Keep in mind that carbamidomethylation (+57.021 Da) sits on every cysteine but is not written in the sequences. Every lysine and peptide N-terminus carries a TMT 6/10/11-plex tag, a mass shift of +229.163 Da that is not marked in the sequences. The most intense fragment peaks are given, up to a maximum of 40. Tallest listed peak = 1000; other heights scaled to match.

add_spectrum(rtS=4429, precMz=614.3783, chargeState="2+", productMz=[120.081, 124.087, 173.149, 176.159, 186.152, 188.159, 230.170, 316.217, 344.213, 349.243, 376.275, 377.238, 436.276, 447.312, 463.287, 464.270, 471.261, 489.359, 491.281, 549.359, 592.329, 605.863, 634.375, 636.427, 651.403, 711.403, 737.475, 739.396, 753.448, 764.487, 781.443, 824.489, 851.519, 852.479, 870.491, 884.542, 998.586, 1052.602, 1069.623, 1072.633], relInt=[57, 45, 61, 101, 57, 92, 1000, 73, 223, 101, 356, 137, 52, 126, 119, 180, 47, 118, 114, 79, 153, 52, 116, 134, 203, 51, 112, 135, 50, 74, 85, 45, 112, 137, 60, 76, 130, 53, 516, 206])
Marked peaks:
| m/z | ion |
|---|---|
| 376.28 | y1 |
| 447.31 | y2 |
| 651.40 | y4 |
| 764.49 | y5 |
| 851.52 | y6 |
| 377.24 | b1 |
| 464.27 | b2 |
| 634.38 | b4 |
| 781.44 | b5 |
| 852.48 | b6 |
| 349.24 | a1 |
| 436.28 | a2 |
| 549.36 | a3 |
| 753.45 | a5 |
| 824.49 | a6 |
| 605.86 | prec-NH3++ |
| 120.08 | imm. F |
| 230.17 | whole tag |
Leading candidate: FSIGFAK 90%
Residues the ladder does not order: none

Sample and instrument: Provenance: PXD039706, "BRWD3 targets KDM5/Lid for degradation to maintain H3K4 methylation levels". organism=Drosophila melanogaster. Protease for the digest: trypsin. Mass spectrometer Orbitrap Fusion, fragmentation HCD.